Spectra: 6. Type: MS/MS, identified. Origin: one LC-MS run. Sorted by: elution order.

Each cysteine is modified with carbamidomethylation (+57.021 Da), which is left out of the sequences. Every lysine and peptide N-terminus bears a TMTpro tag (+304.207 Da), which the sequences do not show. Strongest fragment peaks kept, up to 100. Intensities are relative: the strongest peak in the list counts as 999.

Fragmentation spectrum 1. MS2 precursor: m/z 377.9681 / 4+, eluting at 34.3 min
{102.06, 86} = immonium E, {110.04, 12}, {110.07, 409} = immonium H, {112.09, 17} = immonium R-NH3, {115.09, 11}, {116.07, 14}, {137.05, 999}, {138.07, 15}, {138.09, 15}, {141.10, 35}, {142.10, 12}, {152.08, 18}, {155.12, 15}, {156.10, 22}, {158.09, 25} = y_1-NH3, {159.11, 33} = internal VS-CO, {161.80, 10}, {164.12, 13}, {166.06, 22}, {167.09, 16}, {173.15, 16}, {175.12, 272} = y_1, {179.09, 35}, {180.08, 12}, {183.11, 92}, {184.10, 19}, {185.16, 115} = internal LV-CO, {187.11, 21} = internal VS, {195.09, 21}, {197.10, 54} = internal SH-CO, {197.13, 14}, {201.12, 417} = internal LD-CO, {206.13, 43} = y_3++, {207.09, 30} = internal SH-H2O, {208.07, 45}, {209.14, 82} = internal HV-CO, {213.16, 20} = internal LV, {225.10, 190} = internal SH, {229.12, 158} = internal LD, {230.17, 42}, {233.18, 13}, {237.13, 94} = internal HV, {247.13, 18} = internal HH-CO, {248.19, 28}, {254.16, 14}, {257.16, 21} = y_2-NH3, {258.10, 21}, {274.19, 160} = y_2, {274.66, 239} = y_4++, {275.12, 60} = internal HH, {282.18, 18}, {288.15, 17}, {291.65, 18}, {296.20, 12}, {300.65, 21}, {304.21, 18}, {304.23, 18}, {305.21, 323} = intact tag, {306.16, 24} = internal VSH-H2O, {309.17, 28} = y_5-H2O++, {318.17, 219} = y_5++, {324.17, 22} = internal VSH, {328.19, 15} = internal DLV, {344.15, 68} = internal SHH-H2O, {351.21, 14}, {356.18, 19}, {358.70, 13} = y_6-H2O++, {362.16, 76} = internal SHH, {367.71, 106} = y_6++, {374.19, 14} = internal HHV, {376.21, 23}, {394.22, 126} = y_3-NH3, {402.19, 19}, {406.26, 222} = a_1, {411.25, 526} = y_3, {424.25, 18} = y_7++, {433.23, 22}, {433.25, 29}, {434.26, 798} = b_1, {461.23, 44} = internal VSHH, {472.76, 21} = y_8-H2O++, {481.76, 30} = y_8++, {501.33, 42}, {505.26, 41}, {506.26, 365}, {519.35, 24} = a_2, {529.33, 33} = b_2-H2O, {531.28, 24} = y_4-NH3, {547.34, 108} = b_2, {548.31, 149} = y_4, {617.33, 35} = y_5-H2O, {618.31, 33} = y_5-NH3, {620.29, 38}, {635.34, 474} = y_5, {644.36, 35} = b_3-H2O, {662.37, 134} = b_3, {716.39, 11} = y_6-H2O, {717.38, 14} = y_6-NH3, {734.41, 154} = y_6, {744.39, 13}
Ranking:
* ELDLVSHHVR, probability 0.99
Cleavages seen: 9 of 9

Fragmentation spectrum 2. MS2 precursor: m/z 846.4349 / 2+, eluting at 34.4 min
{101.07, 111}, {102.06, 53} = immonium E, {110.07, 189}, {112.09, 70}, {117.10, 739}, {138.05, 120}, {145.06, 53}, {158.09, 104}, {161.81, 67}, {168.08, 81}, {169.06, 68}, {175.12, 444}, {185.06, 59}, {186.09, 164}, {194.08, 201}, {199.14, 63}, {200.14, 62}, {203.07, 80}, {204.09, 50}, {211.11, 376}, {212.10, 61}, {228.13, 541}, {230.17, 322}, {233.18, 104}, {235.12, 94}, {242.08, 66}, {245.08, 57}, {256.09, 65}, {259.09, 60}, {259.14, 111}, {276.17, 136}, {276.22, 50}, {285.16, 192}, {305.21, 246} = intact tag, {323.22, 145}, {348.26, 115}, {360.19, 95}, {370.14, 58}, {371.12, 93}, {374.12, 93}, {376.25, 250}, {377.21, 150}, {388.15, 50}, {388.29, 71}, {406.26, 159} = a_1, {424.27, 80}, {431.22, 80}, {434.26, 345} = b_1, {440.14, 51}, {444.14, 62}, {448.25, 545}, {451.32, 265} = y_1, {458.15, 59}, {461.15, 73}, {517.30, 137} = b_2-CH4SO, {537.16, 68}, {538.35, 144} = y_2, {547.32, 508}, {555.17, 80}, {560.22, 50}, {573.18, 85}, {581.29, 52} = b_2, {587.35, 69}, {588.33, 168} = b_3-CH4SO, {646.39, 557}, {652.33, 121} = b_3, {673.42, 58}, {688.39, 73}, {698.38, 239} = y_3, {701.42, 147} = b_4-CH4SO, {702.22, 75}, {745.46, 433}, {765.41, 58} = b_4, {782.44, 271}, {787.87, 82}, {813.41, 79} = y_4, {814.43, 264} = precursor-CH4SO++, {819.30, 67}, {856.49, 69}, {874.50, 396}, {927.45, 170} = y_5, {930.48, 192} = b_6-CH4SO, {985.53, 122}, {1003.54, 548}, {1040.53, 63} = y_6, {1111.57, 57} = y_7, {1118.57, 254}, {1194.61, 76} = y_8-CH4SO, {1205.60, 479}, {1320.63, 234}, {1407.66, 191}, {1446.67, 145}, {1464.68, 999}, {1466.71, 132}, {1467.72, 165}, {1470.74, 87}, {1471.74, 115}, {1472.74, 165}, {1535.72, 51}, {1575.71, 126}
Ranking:
* EM(ox)AINDCSK, probability 0.90
Cleavages seen: 8 of 8

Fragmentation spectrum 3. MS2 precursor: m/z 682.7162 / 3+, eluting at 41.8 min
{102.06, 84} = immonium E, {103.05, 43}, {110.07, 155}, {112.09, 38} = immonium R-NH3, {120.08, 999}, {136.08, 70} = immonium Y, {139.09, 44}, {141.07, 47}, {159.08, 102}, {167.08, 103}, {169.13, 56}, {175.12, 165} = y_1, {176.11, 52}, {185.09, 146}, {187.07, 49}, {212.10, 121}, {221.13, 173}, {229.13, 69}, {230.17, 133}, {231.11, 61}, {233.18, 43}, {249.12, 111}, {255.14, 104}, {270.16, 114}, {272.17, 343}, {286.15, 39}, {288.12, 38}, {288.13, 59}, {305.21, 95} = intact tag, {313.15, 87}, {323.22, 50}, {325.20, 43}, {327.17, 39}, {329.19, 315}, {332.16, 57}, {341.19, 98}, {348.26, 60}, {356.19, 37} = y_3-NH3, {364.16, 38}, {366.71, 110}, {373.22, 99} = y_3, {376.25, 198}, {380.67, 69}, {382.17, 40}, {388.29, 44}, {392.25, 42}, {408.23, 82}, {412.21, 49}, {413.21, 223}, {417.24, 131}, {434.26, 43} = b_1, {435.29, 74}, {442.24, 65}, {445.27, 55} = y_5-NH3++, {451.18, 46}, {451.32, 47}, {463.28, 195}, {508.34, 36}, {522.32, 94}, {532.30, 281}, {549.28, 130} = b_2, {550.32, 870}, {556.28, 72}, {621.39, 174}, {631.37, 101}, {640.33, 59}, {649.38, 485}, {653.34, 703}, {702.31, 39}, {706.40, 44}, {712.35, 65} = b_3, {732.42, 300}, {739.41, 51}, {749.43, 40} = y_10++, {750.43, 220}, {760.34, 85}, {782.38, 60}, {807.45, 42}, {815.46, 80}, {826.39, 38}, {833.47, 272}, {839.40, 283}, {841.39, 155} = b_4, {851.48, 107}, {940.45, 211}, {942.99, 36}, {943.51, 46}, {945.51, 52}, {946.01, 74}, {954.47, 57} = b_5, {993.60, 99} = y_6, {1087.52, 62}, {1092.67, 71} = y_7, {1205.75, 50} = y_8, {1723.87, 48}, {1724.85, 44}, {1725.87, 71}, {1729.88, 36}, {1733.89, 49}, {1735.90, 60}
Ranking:
* EDYELVSTKPTR, probability 0.85
* another sequence or form, probability 0.15
Cleavages seen: 8 of 11

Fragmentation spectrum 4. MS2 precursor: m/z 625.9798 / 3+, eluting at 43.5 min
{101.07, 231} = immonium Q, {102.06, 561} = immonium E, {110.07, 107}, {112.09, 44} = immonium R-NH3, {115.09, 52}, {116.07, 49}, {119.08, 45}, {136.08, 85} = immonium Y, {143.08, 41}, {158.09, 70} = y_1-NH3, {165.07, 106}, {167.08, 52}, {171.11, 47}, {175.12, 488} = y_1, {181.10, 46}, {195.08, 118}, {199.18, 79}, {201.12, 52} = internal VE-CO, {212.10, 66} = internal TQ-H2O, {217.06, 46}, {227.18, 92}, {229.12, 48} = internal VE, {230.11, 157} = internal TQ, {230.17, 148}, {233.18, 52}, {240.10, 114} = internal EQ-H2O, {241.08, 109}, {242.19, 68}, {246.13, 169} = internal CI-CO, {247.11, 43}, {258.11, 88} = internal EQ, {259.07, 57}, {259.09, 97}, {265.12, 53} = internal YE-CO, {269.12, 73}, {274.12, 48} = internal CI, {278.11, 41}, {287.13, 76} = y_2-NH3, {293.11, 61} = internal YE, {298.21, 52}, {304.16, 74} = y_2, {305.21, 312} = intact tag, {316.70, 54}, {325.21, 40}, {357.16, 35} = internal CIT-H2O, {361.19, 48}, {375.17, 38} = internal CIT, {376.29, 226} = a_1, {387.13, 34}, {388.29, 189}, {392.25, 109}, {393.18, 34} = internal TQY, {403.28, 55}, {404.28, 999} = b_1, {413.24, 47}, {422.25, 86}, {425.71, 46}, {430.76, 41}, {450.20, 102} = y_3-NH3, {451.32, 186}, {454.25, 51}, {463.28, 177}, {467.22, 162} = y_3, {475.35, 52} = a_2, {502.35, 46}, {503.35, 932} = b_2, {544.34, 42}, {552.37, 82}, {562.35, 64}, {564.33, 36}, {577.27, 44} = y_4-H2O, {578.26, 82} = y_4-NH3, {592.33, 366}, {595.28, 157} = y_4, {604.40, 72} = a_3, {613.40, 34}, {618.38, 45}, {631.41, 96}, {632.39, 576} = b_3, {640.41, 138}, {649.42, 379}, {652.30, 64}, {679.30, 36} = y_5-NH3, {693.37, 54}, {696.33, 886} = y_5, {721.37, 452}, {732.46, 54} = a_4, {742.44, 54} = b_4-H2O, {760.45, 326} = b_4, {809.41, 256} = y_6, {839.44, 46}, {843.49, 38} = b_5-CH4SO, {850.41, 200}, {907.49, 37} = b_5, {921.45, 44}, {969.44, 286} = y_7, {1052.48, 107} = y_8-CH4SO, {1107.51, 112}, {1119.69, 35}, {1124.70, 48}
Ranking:
* VVEQM(ox)CITQYER, probability 0.99
Cleavages seen: 11 of 11

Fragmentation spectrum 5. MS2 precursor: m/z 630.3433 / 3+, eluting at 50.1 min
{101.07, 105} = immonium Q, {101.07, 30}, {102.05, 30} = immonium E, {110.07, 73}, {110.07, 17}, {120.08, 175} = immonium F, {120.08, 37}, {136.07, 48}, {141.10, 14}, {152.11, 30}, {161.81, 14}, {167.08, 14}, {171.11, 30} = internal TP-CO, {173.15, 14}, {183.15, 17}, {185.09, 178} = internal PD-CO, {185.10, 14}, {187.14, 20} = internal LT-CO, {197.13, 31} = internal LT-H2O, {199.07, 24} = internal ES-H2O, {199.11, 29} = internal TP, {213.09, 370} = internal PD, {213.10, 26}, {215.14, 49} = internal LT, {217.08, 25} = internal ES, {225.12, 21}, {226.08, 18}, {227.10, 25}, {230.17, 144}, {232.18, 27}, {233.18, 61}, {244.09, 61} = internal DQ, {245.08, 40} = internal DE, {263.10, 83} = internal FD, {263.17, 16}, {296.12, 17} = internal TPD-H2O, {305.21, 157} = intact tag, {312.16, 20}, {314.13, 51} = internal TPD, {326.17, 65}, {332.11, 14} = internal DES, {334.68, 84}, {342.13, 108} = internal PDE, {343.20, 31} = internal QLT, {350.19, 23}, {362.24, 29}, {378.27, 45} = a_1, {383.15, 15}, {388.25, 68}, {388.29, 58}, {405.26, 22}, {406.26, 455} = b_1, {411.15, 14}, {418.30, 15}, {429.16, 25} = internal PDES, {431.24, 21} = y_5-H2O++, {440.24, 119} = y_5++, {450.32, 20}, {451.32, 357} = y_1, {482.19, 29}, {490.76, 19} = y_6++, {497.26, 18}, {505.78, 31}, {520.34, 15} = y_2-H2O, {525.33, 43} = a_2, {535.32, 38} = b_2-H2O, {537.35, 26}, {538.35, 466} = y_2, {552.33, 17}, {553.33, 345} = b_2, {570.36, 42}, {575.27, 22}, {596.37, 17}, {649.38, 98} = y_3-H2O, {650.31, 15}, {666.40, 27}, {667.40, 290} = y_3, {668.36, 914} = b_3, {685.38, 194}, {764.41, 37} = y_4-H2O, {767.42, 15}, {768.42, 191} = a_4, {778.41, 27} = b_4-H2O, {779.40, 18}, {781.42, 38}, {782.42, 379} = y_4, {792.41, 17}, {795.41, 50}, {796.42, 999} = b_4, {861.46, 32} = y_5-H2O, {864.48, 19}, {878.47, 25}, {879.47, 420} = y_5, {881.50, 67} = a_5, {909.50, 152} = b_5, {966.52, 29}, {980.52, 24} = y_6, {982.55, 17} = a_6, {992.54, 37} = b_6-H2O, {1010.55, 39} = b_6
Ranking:
* TFDQLTPDESK, probability 0.99
Cleavages seen: 10 of 10

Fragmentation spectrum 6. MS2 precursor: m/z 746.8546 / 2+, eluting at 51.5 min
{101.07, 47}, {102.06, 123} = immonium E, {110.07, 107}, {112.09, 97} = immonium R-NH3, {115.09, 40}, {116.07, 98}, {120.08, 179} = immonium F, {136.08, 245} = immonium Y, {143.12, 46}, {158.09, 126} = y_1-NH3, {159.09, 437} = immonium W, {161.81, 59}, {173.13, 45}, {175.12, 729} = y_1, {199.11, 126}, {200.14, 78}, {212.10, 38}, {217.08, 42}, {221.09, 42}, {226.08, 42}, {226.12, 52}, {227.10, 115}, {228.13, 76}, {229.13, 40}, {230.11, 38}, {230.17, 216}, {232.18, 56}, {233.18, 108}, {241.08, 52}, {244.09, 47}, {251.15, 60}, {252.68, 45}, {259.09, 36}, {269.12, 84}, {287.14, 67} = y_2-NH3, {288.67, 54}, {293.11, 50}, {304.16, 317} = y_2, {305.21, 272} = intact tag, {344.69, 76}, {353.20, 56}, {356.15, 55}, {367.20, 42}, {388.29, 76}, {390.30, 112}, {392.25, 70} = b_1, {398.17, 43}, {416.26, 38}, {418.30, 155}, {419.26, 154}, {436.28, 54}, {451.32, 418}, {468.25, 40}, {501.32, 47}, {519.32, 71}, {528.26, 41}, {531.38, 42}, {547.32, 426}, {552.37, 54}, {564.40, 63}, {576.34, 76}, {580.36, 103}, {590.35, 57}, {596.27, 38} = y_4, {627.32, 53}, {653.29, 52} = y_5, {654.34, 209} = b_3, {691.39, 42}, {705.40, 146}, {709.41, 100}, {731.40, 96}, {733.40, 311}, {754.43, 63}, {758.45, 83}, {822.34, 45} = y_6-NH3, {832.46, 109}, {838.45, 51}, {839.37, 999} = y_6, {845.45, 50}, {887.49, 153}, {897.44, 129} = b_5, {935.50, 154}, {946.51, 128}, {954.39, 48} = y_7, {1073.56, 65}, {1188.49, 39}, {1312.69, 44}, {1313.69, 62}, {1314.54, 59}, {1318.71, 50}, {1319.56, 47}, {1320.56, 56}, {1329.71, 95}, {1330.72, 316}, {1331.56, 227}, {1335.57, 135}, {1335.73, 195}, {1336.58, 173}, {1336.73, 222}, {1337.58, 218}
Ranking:
* SFDWGYEER, probability 0.99
Cleavages seen: 7 of 8

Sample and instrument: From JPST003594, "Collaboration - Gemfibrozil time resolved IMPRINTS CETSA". The biological material was derived from Homo sapiens. Recorded for this sample: strain: PC3; fraction: 7. Digested with trypsin. For these measurements the instrument was Q Exactive and fragmentation was done by HCD.